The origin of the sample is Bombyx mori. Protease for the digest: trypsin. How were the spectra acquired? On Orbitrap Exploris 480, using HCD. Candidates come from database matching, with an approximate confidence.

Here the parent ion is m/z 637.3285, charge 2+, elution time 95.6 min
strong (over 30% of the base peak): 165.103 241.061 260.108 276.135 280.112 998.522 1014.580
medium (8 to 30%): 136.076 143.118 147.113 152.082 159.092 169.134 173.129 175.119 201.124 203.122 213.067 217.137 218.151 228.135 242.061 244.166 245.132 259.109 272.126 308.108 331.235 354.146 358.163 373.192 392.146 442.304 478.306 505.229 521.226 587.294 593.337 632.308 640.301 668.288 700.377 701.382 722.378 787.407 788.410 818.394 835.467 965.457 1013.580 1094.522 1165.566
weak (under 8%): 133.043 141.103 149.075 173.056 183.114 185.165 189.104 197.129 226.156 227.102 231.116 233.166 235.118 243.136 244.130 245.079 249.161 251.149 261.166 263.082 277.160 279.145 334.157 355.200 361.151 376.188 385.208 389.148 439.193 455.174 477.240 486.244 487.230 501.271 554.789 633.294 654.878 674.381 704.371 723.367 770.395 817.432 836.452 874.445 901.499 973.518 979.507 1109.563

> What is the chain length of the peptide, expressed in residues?
Length: 10 residues.

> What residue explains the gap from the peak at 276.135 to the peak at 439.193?
Gap: 163.058 | Match: tyrosine (Y) | Residue mass: 163.063

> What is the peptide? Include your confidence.
FQYIEDFIAK
Match confidence: 0.99
Alternatives: n/a

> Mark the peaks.
136.08  imm Y
147.11  y1
201.12  y2-NH3
218.15  y2
259.11  b2-NH3
276.14  b2
331.24  y3
358.16  internal IED
376.19  internal DFI
392.15  internal EDF
439.19  b3
478.31  y4
505.23  internal IEDF
521.23  internal YIED
554.79  y9-H2O++
593.34  y5
704.37  y6-H2O
722.38  y6
835.47  y7
998.52  y8
1109.56  y9-NH3
Looks chimeric with: C[+57.0215]FFWMQEPK (2+), giving y2 244.17, b2 308.11, b3 455.17, y4 501.27, y5 632.31, y6 818.39, y7 965.46